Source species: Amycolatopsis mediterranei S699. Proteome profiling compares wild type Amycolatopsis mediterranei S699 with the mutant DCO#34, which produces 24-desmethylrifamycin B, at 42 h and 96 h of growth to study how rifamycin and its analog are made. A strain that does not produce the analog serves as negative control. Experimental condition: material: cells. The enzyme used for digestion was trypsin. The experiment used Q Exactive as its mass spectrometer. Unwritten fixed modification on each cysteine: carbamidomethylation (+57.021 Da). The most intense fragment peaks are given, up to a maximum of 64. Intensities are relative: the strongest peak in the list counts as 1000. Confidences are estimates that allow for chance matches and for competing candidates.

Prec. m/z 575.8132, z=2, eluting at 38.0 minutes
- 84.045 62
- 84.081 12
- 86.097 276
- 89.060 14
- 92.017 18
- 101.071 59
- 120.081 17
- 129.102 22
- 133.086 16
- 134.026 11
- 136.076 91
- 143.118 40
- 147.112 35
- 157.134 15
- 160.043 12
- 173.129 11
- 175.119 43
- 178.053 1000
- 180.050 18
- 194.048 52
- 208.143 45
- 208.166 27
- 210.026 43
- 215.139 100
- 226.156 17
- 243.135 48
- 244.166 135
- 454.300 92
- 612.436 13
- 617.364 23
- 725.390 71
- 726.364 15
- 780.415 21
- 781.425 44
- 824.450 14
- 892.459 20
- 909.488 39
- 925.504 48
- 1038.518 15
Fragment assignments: 84.05 is immonium E-H2O; 84.08 is immonium K-NH3; 86.10 is immonium L/I; 101.07 is immonium Q; 129.10 is y1-H2O+; 136.08 is immonium Y; 147.11 is y1+; 215.14 is a2+; 226.16 is y2-H2O+; 243.14 is b2+; 244.17 is y2+; 454.30 is y4+; 617.36 is y5+; 780.42 is y6+
Candidate peptides:
1. IEQYYPLPK (99%)
Molecular formula: C56H83N11O15
Monoisotopic mass: 1149.6070 Da
Precursor error: +4.2 ppm
Intensity explained: 37%
Backbone bonds with an ion: 6 of 8
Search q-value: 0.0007